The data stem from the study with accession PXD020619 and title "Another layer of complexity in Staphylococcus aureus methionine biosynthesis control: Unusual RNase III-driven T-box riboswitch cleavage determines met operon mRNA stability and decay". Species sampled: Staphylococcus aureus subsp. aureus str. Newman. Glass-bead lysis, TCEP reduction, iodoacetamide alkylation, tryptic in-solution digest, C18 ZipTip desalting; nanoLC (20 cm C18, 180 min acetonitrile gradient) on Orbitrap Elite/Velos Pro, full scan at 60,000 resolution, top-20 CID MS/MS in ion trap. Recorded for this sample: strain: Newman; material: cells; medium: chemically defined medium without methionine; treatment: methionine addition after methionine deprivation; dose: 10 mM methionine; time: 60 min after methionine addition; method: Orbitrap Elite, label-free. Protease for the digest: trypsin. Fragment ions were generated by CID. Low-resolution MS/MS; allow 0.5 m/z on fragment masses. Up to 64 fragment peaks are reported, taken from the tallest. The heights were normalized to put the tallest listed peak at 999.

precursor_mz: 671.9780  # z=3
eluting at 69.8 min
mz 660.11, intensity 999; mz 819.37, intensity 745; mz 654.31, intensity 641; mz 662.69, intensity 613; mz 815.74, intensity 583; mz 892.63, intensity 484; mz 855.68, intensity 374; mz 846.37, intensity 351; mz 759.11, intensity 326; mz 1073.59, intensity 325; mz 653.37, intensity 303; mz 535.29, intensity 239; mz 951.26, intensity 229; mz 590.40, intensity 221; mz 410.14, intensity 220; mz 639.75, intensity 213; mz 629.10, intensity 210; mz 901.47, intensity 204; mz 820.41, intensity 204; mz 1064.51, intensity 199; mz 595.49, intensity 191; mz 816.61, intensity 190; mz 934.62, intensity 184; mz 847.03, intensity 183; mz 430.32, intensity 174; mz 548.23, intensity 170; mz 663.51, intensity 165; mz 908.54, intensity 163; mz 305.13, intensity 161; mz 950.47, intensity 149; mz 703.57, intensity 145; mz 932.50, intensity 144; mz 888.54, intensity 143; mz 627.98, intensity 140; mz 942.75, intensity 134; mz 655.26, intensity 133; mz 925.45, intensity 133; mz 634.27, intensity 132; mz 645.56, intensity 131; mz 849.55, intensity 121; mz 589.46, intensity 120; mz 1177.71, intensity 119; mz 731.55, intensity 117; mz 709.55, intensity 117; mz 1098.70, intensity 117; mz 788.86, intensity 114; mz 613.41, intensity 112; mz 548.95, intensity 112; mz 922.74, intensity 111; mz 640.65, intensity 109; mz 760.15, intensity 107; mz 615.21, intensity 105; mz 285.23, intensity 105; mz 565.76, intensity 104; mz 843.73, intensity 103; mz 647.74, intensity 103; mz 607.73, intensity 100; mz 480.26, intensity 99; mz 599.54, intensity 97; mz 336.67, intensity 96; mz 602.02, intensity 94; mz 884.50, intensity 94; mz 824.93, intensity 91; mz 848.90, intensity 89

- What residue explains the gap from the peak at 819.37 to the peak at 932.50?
  The distance between the peaks is 113.13, which fits the residue mass of leucine or isoleucine (L/I), 113.08.

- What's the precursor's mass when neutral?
  Subtract 1.00728 from the m/z and multiply the result by 3: 2012.912 Da.

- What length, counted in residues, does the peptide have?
  It has 17 residues.

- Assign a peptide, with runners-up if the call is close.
  ETSGTKWEYIFHDDASK (0.99)

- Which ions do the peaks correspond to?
  819.37: y7, 654.31: y6-18, 892.63: y15^2+, 855.68: b14^2+, 846.37: b14-18^2+, 535.29: y5, 595.49: y15^3+, 548.23: y9^2+, 305.13: y3, 932.50: y8, 655.26: y6-18 iso1, 336.67: y6^2+, 848.90: y14^2+

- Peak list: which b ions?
  b14.

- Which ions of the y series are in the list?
  y3, y5, y6, y7, y8, y9, y14 and y15.